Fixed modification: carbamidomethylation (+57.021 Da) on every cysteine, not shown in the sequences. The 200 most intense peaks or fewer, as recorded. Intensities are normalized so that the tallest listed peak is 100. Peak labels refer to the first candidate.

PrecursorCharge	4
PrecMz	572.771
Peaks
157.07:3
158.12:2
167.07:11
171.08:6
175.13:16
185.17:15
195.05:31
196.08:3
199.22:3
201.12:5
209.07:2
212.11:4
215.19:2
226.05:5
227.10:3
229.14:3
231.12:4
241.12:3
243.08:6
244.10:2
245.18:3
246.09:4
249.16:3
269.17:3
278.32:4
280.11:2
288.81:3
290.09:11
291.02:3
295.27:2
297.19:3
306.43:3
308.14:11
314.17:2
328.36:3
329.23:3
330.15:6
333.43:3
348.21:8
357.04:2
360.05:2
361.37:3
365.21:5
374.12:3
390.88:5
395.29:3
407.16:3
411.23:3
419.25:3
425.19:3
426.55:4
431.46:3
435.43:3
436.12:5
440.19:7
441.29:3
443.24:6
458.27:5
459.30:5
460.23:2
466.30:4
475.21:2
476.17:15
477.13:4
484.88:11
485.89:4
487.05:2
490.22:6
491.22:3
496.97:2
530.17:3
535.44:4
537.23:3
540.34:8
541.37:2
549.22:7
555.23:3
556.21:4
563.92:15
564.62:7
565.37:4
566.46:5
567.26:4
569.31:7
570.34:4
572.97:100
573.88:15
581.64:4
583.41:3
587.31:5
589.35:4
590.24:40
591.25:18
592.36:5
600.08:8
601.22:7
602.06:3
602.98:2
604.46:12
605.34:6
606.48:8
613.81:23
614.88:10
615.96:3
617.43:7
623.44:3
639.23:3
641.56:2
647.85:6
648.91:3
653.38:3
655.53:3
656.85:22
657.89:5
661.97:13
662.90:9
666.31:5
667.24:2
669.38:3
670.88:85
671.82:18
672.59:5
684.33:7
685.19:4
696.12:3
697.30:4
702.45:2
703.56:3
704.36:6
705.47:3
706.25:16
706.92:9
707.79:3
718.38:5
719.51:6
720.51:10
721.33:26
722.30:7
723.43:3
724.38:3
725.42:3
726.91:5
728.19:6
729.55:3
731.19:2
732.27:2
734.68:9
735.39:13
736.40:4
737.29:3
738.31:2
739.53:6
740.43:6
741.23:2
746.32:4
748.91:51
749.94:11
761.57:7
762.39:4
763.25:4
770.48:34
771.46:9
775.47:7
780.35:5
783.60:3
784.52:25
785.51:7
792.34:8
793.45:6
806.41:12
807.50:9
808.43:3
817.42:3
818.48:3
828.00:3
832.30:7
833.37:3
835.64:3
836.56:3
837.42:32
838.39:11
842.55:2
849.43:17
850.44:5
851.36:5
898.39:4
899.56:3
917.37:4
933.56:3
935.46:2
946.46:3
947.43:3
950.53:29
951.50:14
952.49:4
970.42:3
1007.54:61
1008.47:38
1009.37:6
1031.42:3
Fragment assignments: 670.88 b10++ | 748.91 b12++ | 590.24 y4+ | 950.53 b7-H2O+ | 721.33 y5+ | 784.52 b13++ | 613.81 b9++ | 591.25 y4+ iso1 | 849.43 y7+ | 185.17 y1+ | 476.17 y3+ | 661.97 b10-H2O++ | 167.07 y1-H2O+ | 484.88 b7++ | 720.51 b11++ or y17+++ | 792.34 y6+ | 540.34 b4+ | 348.21 y2+ | 549.22 b8++ | 722.30 y5+ iso1 | 443.24 b3+ | 850.44 y7+ iso1 | 477.13 y3+ iso1 | 541.37 b4+ iso1
Putative peptide: EFR[Label:13C(6)15N(4)]PFR[Label:13C(6)15N(4)]DEENVGAMNQYR[Label:13C(6)15N(4)]
Estimated probability: 0.99
Modified residues: a heavy SILAC label on R3, a heavy SILAC label on R6 and a heavy SILAC label on R18
Monoisotopic mass: 2287.0583 Da
Matched intensity: 28%
Backbone bonds with an ion: 13 of 17
From protein: Serine/threonine-protein kinase RIO2 (RIOK2, Q9BVS4)
Position in protein: 461-478
Precursor neutral mass: 2287.055 Da

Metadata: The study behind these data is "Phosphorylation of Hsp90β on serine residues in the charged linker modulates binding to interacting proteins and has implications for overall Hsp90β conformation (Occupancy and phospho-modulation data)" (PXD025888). The sample was taken from Homo sapiens. The experiment used Orbitrap Fusion as its mass spectrometer. Fragment tolerance: 0.5 m/z.